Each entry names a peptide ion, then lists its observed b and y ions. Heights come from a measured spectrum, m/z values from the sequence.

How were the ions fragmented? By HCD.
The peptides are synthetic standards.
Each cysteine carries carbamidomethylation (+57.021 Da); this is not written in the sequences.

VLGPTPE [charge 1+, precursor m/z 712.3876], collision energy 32
213.160 3 b2
245.113 100 y2
270.181 2 b3
346.161 5 y3
443.214 10 y4
468.282 10 b5
500.235 19 y5
613.319 3 y6

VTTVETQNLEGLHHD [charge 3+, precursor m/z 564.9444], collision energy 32
134.045 37 y1
201.123 100 b2
271.104 34 y2
408.163 38 y3
530.282 11 b5
578.268 71 y5
582.276 29 y10(2+)
646.797 39 y11(2+)
696.331 22 y12(2+)
707.311 74 y6
746.855 26 y13(2+)
759.388 26 b7
797.379 17 y14(2+)
820.395 28 y7
934.438 50 y8
1062.496 19 y9
1163.544 28 y10
1292.587 29 y11

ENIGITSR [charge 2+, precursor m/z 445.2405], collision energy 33
175.119 24 y1
244.093 24 b2
262.151 7 y2
363.199 41 y3
476.283 19 y4
533.304 100 y5
646.388 25 y6
760.431 2 y7

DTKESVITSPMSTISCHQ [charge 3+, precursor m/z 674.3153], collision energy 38
147.076 100 y1
173.092 3 b3(2+)
217.082 16 b2
284.135 66 y2
345.177 7 b3
387.206 3 b7(2+)
437.729 5 b8(2+)
444.166 20 y3
474.219 12 b4
530.731 8 y9(2+)
531.198 45 y4
561.251 15 b5
644.282 20 y5
660.320 38 b6
773.404 7 b7
832.362 33 y7
961.484 4 b9
963.402 12 y8
1060.455 12 y9